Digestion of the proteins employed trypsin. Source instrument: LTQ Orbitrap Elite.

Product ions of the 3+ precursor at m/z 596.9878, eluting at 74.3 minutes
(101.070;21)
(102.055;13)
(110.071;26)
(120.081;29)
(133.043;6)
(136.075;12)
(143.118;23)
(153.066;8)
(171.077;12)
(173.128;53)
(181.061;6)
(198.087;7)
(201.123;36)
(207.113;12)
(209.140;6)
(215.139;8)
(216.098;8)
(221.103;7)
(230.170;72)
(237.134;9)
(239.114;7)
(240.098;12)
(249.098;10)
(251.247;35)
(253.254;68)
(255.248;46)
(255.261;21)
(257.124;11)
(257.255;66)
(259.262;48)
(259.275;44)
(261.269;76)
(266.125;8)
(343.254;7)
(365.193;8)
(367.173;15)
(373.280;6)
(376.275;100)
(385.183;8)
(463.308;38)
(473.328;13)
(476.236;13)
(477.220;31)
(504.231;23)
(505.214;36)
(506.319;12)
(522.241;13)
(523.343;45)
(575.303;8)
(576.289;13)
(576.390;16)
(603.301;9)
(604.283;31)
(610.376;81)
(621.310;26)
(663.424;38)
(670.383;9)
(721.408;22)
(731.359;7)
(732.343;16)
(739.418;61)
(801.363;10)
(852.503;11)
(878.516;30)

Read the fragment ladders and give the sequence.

With a charge of 3+, the precursor at m/z 596.9878 amounts to 1787.942 Da as a neutral molecule.

y series from the C-terminal end, starting value H2O + H+ (19.018):
y1 376.275: +357.257 = K(+229.16)
y2 523.343: +147.068 = F
y3 610.376: +87.033 = S
y4 739.418: +129.042 = E
y5 852.503: +113.085 = L/I
Difference between MH+ and the last y ion: 936.45 = unidentified residues

b series read N-terminus first; origin at a proton (1.007):
b2 257.124: +256.117 = possibly Q + Q
b3 385.183: +128.059 = Q
b4 522.241: +137.058 = H
b5 621.310: +99.069 = V

Across the two ladders, b 621.310 to the complement of y 852.503: 316.14 = a gap (could be C(+57.02) + R, in either order)

Together the steps give <256.117>QHV<316.14>LESFK[TMT6plex], with each open stretch written as its mass. L is written for L/I.

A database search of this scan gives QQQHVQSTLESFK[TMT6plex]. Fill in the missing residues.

Gap 256.117 -> QQ (256.117)
Gap 316.14 -> QST (316.138)
Its calculated mass is 1787.937 Da, and the precursor gives 1787.942.

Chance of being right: 99%
Fragment ions: 376.28 y1; 610.38 y3; 230.17 whole tag; 739.42 y4; 523.34 y2; 505.21 b4-NH3; 604.28 b5-NH3; 120.08 immonium F; 621.31 b5; 110.07 immonium H; 504.23 b4-H2O; 721.41 y4-H2O; 101.07 a1; 732.34 b6-NH3; 367.17 b3-H2O; 522.24 b4; 102.06 immonium E; 240.10 b2-NH3; 506.32 y2-NH3; 852.50 y5; 257.12 b2; 603.30 b5-H2O; 385.18 b3; 365.19 internal QHV; 731.36 b6-H2O; 239.11 b2-H2O